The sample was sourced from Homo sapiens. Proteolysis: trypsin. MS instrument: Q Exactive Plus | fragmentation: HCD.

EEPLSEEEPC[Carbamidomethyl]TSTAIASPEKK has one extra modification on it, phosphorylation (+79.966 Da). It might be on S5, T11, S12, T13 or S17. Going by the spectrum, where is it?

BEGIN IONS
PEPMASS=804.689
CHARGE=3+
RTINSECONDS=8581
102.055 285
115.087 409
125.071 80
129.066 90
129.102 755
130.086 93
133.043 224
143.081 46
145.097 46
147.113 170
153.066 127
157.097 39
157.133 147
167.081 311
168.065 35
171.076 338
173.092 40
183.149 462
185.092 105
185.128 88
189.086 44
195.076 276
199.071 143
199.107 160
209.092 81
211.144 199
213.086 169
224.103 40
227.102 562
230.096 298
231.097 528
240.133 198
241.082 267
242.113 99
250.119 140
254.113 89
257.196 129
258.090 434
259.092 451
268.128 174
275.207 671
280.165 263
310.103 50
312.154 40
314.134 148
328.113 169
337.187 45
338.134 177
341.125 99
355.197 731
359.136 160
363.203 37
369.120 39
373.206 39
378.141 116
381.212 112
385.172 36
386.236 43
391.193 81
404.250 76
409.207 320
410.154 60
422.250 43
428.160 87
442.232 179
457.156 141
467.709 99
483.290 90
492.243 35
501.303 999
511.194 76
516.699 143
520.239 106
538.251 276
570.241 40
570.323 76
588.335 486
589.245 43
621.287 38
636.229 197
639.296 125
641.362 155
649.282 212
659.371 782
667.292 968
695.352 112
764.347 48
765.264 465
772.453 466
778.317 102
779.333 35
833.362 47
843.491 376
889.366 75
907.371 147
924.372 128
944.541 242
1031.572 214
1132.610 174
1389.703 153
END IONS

The modification is on S5: EEPLS[Phospho]EEEPC[Carbamidomethyl]TSTAIASPEKK. The ion evidence from b5 at 636.229, b6 at 765.264 and y11 at 1132.610 matches a modified S5 and not a modification on T11. b5 at 636.229, b6 at 765.264 and y10 at 1031.572 can be matched with the modification on S5, but not with it on S12. b6 at 765.264, y9 at 944.541 and y10 at 1031.572 will fit S5 but will not fit T13.

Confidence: 99%
Ion assignments: {"y4": 501.303, "b6-H3PO4": 667.292, "y6": 659.371, "y1-H2O": 129.102, "int(PEK)": 355.197, "y2": 275.207, "int(EP)": 227.102, "a2": 231.097, "y5": 588.335, "y7": 772.453, "b6": 765.264, "int(PL-CO)": 183.149, "b2": 259.092, "int(PC[Carbamidomethyl])": 258.090, "y8": 843.491, "int(TS-H2O)": 171.076, "int(SP-H2O)": 167.081, "int(PC[Carbamidomethyl]-CO)": 230.096, "a1": 102.055, "b5-H3PO4": 538.251, "b2-H2O": 241.082, "y9": 944.541, "imm. C(cam)": 133.043, "y10": 1031.572, "int(PL)": 211.144, "b5": 636.229, "int(SPEK)": 442.232, "b3-H2O": 338.134, "y11": 1132.610, "y1": 147.113, "int(EP-CO)": 199.107, "int(PC[Carbamidomethyl]T)": 359.136, "y6-H2O": 641.362, "y13": 1389.703, "int(SPE)": 314.134, "int(AI-CO)": 157.133, "y2-H2O": 257.196, "int(PLS[Phospho])": 378.141, "y13++": 695.352, "int(SP)": 185.092, "int(PC[Carbamidomethyl]T-H2O)": 341.125, "y1-NH3": 130.086, "y4-H2O": 483.290, "int(AI)": 185.128, "int(EP-H2O)": 209.092, "y5-H2O": 570.323, "y3": 404.250, "int(TA-CO)": 145.097, "int(PEK-H2O)": 337.187, "int(TS)": 189.086, "y3-H2O": 386.236, "y8++": 422.250, "int(TA)": 173.092, "int(STAI)": 373.206, "int(SP-CO)": 157.097, "int(ASPE)": 385.172}